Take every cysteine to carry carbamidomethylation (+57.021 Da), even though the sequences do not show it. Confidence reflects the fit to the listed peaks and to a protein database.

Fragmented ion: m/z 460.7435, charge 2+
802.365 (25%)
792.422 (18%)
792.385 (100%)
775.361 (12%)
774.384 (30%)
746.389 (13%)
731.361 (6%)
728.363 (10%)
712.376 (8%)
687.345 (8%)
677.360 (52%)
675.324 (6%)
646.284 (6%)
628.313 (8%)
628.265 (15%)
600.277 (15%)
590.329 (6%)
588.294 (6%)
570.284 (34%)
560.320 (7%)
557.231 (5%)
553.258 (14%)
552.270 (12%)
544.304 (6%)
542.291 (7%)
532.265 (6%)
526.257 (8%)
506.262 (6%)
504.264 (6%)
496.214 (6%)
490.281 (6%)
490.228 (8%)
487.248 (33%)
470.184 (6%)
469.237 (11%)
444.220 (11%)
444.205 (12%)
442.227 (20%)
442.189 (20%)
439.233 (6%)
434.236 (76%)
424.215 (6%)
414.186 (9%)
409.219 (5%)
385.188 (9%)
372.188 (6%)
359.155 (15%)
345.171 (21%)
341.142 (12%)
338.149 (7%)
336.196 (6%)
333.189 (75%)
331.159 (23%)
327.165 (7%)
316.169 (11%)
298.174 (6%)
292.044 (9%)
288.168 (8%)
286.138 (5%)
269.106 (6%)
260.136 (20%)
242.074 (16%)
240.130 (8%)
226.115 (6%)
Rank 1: KDSGVTWK [almost certain]
PTMs: none
Calculated monoisotopic mass: 919.4763 Da
Intensity explained: 52%
Bond coverage: 6 of 7
Stretches of unproven order: G4-V5
Identified fragments:
y7 792.385
y3 434.236
y2 333.189
y6 677.360
b6-H2O 570.284
b5 487.248
b7 774.384
b3 331.159
internal DSGV 359.155
y7-NH3 775.361
y2-NH3 316.169
internal GVTW 444.220
b5-H2O 469.237
y5 590.329
b6 588.294
b2-H2O 226.115
b6-NH3++ 286.138

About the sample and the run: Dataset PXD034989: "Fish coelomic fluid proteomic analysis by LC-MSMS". Digestion was done with trypsin. The mass spectrometer was timsTOF Pro.